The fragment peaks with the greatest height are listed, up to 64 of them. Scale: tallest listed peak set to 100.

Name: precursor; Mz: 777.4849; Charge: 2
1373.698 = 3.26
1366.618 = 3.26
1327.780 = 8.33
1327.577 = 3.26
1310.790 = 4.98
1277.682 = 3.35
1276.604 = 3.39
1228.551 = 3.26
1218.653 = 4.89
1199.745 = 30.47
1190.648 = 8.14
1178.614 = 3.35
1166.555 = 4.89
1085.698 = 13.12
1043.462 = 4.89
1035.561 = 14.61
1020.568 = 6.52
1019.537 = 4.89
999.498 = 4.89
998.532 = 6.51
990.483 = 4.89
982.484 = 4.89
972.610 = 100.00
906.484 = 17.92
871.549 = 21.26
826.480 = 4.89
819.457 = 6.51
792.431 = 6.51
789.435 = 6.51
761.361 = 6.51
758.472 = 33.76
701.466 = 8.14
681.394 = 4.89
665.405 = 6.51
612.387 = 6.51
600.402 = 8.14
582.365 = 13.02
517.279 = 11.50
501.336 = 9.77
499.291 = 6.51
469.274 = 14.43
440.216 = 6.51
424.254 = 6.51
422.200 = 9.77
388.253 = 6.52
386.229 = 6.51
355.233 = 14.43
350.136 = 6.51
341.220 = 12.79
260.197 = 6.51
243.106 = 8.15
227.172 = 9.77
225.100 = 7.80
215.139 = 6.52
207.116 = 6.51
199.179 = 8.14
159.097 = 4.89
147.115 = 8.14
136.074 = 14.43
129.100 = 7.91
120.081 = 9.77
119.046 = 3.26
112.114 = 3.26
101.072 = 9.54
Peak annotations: y1 +K (147.115), y2 +I (260.197), y3 +Q (388.253), y4 +L (501.336), y5 +V (600.402), y6 +T (701.466), y7 +G (758.472), y8 +I (871.549), y9 +T (972.610), y10 +I (1085.698), y11 +N (1199.745), y12 +Q (1327.780), b2 +LL (227.172), b3 +Q (355.233), b4 +N (469.274), b5 +I (582.365), y1-H2O (129.100), y12-NH3 (1310.790), b6-H2O (665.405), a2 (199.179), internal IT (215.139), internal QN (243.106)
Peptide call: LLQNITIGTVLQIK (99%)
Calculated monoisotopic mass: 1552.9552 Da; Precursor mass error: +0.0 ppm; Share of listed intensity explained: 55%; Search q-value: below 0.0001; Neutral mass: 1552.955 Da

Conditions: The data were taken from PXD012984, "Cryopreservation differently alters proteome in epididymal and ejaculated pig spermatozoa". Taxon: Sus scrofa domesticus. Protease for the digest: trypsin. Acquisition instrument: TripleTOF 5600.